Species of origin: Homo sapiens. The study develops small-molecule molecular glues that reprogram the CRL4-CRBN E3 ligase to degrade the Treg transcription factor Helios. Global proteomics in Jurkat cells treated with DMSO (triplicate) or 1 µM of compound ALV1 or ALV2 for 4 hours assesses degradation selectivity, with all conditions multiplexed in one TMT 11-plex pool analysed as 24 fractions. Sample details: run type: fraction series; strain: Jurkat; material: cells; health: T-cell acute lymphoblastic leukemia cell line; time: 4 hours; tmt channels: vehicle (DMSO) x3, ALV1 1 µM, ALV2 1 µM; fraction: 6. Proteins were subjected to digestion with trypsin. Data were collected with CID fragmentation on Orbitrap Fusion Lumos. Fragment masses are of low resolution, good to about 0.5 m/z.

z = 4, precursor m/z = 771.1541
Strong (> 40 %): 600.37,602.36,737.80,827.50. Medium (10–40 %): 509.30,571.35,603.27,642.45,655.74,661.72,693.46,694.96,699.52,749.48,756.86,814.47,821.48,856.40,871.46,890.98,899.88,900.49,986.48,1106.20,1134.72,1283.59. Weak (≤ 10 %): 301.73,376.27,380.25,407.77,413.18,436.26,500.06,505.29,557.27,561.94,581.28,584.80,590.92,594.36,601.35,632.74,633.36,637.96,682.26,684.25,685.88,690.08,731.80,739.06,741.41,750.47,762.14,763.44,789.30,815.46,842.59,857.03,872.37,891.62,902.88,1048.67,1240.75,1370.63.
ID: [TMT6plex]-GK[TMT6plex]DEAMAIGGHWSPSLDGPDPEK[TMT6plex], probability 99%
Modified residues: a TMT 6/10/11-plex tag on the N-terminus, a TMT 6/10/11-plex tag on K2 and a TMT 6/10/11-plex tag on K23 | Molecular formula: C127[13C]12H216N31[15N]3O42S | Calculated mass: 3080.5846 Da | Error: +0.9 ppm | Explained intensity: 77% | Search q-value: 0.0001 | Taxon: Homo sapiens | Precursor neutral mass: 3080.587 Da | Order taken from the database: G1-D3, E4-A7, P14-S15, P19-D20
Assignments: 301.73 = y(3)^2+ | 376.27 = y(1) | 380.25 = b(3)^2+ | 407.77 = y(5)^2+ | 436.26 = y(6)^2+ | 505.29 = y(2) | 509.30 = b(11)^3+ | 571.35 = b(12)^3+ | 581.28 = b(7)^2+ | 600.37 = b(13)^3+ | 602.36 = y(3) | 603.27 = y(3) 13C | 637.96 = b(8)^2+ | 642.45 = y(10)^2+ | 661.72 = b(15)^3+ | 685.88 = y(11)^2+ | 694.96 = b(10)^2+ | 699.52 = b(16)^3+ or y(4)-18 | 737.80 = b(17)^3+ | 741.41 = b(3)-18 | 756.86 = b(18)^3+ | 763.44 = b(11)^2+ | 814.47 = y(5) | 815.46 = y(5) 13C | 827.50 = b(20)^3+ | 856.40 = b(12)^2+ | 871.46 = y(6) | 872.37 = y(6) 13C | 890.98 = b(13)-18^2+ | 899.88 = b(13)^2+ | 986.48 = y(7) | 1048.67 = b(16)^2+ | 1106.20 = b(17)^2+ | 1134.72 = b(18)^2+ | 1240.75 = b(20)^2+ | 1283.59 = y(10) | 1370.63 = y(11)